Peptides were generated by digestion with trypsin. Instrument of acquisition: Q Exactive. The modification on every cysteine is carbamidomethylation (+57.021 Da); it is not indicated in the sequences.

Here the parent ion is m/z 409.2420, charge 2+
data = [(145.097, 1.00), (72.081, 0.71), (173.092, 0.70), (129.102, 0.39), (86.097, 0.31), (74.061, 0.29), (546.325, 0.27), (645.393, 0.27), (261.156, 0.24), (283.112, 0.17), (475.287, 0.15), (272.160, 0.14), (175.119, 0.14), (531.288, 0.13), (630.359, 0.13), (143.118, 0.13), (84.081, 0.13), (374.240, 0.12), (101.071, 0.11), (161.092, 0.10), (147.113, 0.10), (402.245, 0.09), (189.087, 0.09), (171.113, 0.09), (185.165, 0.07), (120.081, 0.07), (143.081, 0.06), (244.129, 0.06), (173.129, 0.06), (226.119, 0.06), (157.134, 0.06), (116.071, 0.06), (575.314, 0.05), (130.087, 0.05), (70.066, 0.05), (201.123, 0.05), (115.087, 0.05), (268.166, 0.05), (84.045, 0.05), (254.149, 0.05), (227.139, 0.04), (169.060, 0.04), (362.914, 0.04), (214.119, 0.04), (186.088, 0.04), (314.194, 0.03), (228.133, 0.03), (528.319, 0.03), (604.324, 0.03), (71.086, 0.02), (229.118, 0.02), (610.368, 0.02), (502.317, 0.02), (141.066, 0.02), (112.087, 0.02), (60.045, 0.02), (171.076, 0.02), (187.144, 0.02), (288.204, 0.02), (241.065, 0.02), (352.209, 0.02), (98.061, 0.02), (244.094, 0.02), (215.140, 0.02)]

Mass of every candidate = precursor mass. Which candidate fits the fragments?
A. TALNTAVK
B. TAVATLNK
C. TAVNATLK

Candidate B. Matched fragment ions of the b and y series: 3 for A, 8 for B and 5 for C.

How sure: 0.99
Peak identities: 72.081 -> immonium V; 74.061 -> a1; 84.081 -> immonium K-17; 86.097 -> immonium L/I; 129.102 -> y1-18; 130.087 -> y1-17; 143.118 -> internal-AV-28; 145.097 -> a2; 147.113 -> y1; 171.113 -> internal-AV; 173.092 -> b2; 187.144 -> internal-TL-28; 215.140 -> internal-TL; 228.133 -> internal-LN; 244.129 -> y2-17; 254.149 -> b3-18; 261.156 -> y2; 272.160 -> b3; 314.194 -> y6-18^2+; 374.240 -> y3; 475.287 -> y4; 528.319 -> y5-18; 546.325 -> y5; 645.393 -> y6